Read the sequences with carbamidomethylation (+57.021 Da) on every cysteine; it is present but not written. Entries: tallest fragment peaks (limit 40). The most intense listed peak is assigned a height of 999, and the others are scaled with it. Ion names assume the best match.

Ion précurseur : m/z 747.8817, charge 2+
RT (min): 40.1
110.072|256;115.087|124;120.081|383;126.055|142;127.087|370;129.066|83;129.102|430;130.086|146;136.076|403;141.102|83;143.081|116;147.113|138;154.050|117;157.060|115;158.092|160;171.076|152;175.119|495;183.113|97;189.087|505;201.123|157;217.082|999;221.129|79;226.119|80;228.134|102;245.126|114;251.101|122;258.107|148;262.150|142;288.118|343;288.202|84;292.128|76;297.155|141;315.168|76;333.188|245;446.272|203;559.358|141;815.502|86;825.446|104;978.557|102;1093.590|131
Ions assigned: no assignments
Peptide call: none found
Measured neutral mass: 1493.749 Da

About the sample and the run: The peptides result from digestion with trypsin. Tandem mass spectra were obtained by HCD.